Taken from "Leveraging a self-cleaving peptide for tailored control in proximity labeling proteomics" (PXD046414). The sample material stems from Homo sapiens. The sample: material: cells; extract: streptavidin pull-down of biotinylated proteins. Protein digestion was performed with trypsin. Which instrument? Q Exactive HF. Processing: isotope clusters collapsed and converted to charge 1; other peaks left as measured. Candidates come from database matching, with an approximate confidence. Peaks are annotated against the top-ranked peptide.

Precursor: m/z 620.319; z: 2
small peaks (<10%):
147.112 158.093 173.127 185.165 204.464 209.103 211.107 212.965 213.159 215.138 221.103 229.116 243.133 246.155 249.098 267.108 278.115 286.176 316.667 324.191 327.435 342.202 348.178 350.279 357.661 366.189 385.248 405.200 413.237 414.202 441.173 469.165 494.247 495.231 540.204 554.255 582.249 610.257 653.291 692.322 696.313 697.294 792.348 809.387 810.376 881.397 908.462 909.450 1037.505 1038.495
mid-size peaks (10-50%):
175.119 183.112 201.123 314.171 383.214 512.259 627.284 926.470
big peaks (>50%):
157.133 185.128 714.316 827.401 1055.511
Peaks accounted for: y_1 +R (175.119); y_2 +A (246.155); y_3 +H (383.214); y_4 +E (512.259); y_5 +D (627.284); y_6 +S (714.316); y_6++ (357.661); y_7 +L (827.401); y_7++ (414.202); y_8 +V (926.470); y_9 +E (1055.511); b_2 +AI (185.128); b_3 +E (314.171); b_4 +V (413.237); y_1-NH3 (158.093); y_3-NH3 (366.189); y_4-H2O (494.247); y_4-NH3 (495.231); y_5-NH3 (610.257); y_6-NH3 (697.294); y_7-H2O (809.387); y_7-NH3 (810.376); y_7-H2O++ (405.200); y_8-H2O (908.462); y_9-H2O (1037.505); a_2 (157.133); a_3 (286.176); internal-LS-CO (173.127); internal-LS-H2O (183.112); internal-VL-CO (185.165); internal-LS (201.123); internal-HA (209.103); internal-EV-H2O (211.107); internal-VL (213.159); internal-IE-CO (215.138); internal-EV (229.116); internal-IE (243.133); internal-EH-H2O (249.098); internal-EH (267.108); internal-IEV-H2O (324.191); internal-IEV (342.202); internal-SDEH (469.165)
Leading candidate: AIEVLSDEHAR
Confidence: very high
Modified residues: none
Calculated monoisotopic mass: 1238.6255 Da
Intensity explained: 93%